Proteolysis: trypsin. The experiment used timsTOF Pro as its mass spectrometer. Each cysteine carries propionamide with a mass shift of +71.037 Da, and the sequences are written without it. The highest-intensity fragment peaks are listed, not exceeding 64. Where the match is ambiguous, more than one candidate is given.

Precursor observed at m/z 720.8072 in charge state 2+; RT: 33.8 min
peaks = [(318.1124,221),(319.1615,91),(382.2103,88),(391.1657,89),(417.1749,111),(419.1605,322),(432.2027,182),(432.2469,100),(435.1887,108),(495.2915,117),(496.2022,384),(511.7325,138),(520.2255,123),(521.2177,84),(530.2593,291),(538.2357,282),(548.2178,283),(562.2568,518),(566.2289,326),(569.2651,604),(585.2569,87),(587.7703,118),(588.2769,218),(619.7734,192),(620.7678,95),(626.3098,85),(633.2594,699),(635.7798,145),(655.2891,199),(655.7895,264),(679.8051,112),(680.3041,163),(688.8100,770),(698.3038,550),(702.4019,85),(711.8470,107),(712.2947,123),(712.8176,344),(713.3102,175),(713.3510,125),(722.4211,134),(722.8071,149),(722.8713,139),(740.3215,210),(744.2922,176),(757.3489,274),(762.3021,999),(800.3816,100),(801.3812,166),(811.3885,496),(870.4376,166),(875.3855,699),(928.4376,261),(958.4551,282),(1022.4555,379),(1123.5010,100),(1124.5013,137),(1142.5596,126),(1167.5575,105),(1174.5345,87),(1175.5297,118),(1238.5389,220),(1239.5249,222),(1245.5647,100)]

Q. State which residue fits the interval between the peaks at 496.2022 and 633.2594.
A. A difference of 137.0572 is observed; it matches histidine (H), residue mass 137.0589.

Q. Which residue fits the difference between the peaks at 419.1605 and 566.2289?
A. Observed difference: 147.0684. Matching residue: phenylalanine (F). Residue mass: 147.0684.

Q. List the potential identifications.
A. MADTFLEHM(ox)CR - 99%

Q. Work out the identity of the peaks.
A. y5 762.30, precursor-64^2 688.81, y6 875.39, y4 633.26, y4-64 569.27, y5-64 698.30, y8^2 562.26, y6-64 811.39, y3 496.20, y7 1022.46, b5 566.23, b4 419.16, y8-64^2 530.26, b5-18 548.22, a5 538.24, y7-64 958.46, y10^2 M+1 655.79, b3 318.11, y9 1238.54, y10^2 655.29, y9^2 619.77, y3-64 432.20, y5-18 744.29, y7^2 511.73, y8 M+1 1124.50, precursor-17^2 712.29, y9-64 M+1 1175.53, y9-64^2 587.77, internal ADTF 435.19, y10-64 1245.56, y8 1123.50, a4 391.17, y9-64 1174.53

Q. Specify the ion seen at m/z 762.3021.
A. m/z 762.3021 corresponds to y5, i.e. the last 5 residues (EHMCR), charge 1+.

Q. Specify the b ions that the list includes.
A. b3, b4 and b5.

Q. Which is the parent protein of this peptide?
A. Pyruvate kinase PKM (PKM, P14618), residues 22 to 32.

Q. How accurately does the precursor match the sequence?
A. theoretical_mz=720.8071; error=+0.2 ppm.